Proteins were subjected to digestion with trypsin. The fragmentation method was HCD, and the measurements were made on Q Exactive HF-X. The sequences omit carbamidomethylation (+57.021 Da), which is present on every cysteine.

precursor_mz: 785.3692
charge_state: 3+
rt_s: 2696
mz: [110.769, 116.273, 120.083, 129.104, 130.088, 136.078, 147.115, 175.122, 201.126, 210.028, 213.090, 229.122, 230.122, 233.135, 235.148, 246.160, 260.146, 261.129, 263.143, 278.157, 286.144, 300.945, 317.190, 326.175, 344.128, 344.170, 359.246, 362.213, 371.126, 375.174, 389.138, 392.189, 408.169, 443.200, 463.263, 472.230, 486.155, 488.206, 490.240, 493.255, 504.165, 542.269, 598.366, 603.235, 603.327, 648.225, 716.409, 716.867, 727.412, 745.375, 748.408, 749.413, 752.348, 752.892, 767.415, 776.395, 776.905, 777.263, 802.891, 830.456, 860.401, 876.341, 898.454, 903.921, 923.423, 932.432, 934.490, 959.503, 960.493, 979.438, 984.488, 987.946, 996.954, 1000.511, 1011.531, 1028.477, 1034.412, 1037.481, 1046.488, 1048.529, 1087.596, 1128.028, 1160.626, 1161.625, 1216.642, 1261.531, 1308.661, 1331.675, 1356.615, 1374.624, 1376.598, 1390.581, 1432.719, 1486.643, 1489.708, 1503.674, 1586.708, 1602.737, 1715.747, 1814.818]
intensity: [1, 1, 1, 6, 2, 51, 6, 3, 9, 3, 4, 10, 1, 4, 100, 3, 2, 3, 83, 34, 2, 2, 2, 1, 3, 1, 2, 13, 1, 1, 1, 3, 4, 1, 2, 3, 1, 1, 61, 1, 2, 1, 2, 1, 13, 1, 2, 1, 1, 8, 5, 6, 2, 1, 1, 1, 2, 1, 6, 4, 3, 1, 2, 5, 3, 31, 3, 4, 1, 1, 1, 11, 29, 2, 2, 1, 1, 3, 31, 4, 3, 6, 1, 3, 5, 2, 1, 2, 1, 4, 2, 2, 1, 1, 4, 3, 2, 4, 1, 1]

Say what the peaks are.
a2 235.148 | b2 263.143 | y4 490.240 | imm Y 136.078 | y2 278.157 | y17(2+) 932.432 | y19(2+) 1046.488 | y18(2+) 996.954 | y5 603.327 | b3 362.213 | y18-18(2+) 987.946 | internal VE 229.122 | internal VE-28 201.126 | y13(2+) 745.375 | y1-18 129.104 | y1 147.115 | y14(2+) 802.891 | y20(2+) 1128.028 | y16(2+) 903.921 | y10 1216.642 | y8 959.503 | internal PD 213.090 | y7 830.456 | y17-18(2+) 923.423 | y4-18 472.230 | y19-18(2+) 1037.481 | y2-17 261.129 | internal YVE 392.189 | y15(2+) 860.401 | y9 1087.596 | y11 1331.675 | internal VEG 286.144 | y2-18 260.146 | y6 716.409 | y20(3+) 752.348 | y1-17 130.088 | y12 1432.719 | internal EGSD 389.138 | internal LPD 326.175 | y3-18 375.174 | y12(2+) 716.867

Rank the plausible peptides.
VYVEGSDDGTDEKENILPDMK
Est. probability: 90%